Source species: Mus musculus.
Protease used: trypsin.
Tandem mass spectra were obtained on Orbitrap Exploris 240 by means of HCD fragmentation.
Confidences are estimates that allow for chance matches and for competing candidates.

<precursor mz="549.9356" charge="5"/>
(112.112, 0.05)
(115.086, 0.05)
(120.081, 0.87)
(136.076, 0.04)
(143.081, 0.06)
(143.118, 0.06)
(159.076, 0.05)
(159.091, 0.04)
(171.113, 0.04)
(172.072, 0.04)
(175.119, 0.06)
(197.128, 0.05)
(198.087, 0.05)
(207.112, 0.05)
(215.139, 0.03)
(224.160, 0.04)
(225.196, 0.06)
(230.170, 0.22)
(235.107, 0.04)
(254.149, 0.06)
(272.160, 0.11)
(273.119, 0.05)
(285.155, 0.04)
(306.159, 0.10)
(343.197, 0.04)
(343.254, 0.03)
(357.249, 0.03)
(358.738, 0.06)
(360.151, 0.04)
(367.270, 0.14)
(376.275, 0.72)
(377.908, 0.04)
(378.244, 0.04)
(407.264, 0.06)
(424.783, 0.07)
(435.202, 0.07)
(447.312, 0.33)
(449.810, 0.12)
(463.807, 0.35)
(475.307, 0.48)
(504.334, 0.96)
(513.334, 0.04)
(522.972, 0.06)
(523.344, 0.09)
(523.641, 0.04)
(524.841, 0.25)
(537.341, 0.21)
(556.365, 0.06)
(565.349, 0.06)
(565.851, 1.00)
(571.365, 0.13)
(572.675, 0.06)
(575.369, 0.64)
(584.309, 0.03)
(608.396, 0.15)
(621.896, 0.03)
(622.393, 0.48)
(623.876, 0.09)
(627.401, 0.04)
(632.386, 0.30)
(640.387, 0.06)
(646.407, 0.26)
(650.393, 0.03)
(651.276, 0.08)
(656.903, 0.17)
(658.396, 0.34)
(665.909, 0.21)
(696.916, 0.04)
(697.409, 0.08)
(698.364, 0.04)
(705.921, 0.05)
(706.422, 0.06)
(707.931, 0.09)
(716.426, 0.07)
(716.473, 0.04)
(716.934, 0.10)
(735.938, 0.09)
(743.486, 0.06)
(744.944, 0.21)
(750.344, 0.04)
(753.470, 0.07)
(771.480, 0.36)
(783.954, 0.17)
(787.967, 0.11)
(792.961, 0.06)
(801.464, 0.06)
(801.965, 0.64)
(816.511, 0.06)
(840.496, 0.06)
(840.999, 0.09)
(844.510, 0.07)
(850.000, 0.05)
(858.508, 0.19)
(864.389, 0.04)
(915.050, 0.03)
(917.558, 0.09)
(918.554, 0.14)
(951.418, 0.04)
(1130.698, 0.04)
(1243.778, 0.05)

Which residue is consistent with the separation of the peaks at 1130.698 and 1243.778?
The gap comes to 113.080. The residue that fits is leucine or isoleucine (L/I), residue mass 113.084.

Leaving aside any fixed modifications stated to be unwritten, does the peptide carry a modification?
Yes. Present: a TMT 6/10/11-plex tag on the N-terminus, a TMT 6/10/11-plex tag on K1 and a TMT 6/10/11-plex tag on K21.

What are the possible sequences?
(tmt)-K(tmt)EPLFGISTGNIITGLAAGAK(tmt) (prob. 99%)

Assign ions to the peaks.
int AA-CO = 115.086, imm(F) = 120.081, int AA = 143.081, int GI-CO = 143.118, int TG = 159.076, int GI = 171.113, int GN = 172.072, int IT-H2O = 197.128, int IT = 215.139, y2++ = 224.160, tag ion = 230.170, int ITG-H2O = 254.149, int ITG = 272.160, int TGN = 273.119, int GNI = 285.155, int TGLA = 343.197, b2++ = 358.738, int STGN = 360.151, y1 = 376.275, b3++ = 407.264, y2 = 447.312, b4++ = 463.807, y3 = 504.334, b5++ = 537.341, b6++ = 565.851, y4 = 575.369, b7++ = 622.393, y5 = 646.407, b8-H2O++ = 656.903, b8++ = 665.909, b2 = 716.473, b10-H2O++ = 735.938, b10++ = 744.944, b11-H2O++ = 792.961, b11++ = 801.965, y7 = 816.511, b12-NH3++ = 850.000, b12++ = 858.508, b13++ = 915.050, y8 = 917.558, b6 = 1130.698, b7 = 1243.778

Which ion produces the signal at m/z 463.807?
m/z 463.807 is b4++: the first 4 residues (KEPL), charge 2+.

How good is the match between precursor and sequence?
The calculated m/z equals 549.9355; accordingly, the error equals +0.3 ppm.